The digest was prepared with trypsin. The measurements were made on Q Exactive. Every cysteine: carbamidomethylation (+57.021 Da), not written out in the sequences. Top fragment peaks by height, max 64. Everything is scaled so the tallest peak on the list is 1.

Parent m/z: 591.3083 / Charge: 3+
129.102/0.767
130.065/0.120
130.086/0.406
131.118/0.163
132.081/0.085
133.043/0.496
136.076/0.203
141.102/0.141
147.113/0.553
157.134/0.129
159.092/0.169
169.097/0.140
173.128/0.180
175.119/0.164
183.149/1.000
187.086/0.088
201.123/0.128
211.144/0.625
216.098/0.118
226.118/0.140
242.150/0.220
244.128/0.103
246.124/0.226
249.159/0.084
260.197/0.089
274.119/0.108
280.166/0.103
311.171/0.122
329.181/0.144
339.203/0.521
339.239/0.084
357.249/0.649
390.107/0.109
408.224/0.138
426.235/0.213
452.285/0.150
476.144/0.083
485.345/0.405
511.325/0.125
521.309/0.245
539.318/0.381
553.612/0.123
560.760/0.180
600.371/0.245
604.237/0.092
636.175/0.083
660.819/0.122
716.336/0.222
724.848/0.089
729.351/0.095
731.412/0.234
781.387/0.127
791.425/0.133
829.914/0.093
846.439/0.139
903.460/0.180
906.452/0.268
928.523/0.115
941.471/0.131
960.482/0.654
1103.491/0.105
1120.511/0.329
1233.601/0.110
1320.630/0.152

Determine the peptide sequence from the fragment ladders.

Converting the precursor at m/z 591.3083 (3+) to neutral mass gives 1770.903 Da.

y series read C-terminus first; origin at water plus a proton (19.018):
y1 147.113: +128.095 = K
y2 260.197: +113.084 = L/I
y3 357.249: +97.052 = P
y4 485.345: +128.096 = K
y5 600.371: +115.026 = D
y6 731.412: +131.041 = M
y7 846.439: +115.027 = D
y8 903.460: +57.021 = G
y9 960.482: +57.022 = G
y10 1120.511: +160.029 = C(+57.02)
y11 1233.601: +113.090 = L/I
y12 1320.630: +87.029 = S
What remains between the final y ion and the whole peptide (MH+)? 451.28 = an unread stretch

The b ladder begins at 1.007 (a proton) and is read from the N-terminus:
b2 211.144: +210.137 = a mass that would fit L/I + P
b4 452.285: +241.141 = a mass that would fit L/I + Q
b5 539.318: +87.033 = S

Together the steps give {210.137}{241.141}SLCGGDMDKPLK, with each open stretch written as its mass. Any L could be I.

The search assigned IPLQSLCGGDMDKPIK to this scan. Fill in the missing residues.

210.137 Da is IP, whose residues add up to 210.137.
241.141 Da is LQ, whose residues add up to 241.143.
The peptide's calculated mass is 1770.901 Da.

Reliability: near certain
Peak annotations:
| m/z | ion |
|---|---|
| 129.102 | y(1)-18 |
| 130.086 | y(1)-17 |
| 133.043 | immonium C(cam) |
| 147.113 | y(1) |
| 173.128 | internal SL-28 |
| 183.149 | a(2) |
| 201.123 | internal SL |
| 211.144 | b(2) |
| 216.098 | internal QS |
| 242.150 | internal LQ |
| 244.128 | internal DK |
| 260.197 | y(2) |
| 311.171 | internal LQS-18 |
| 329.181 | internal LQS |
| 339.203 | internal PLQ |
| 339.239 | y(3)-18 |
| 357.249 | y(3) |
| 390.107 | internal CGGD |
| 426.235 | internal PLQS |
| 452.285 | b(4) |
| 485.345 | y(4) |
| 511.325 | a(5) |
| 521.309 | b(5)-18 |
| 539.318 | b(5) |
| 553.612 | y(15)^3 |
| 560.760 | y(10)^2 |
| 600.371 | y(5) |
| 660.819 | y(12)^2 |
| 716.336 | y(13)-17^2 |
| 724.848 | y(13)^2 |
| 731.412 | y(6) |
| 781.387 | y(14)^2 |
| 829.914 | y(15)^2 |
| 846.439 | y(7) |
| 903.460 | y(8) |
| 960.482 | y(9) |
| 1103.491 | y(10)-17 |
| 1120.511 | y(10) |
| 1233.601 | y(11) |
| 1320.630 | y(12) |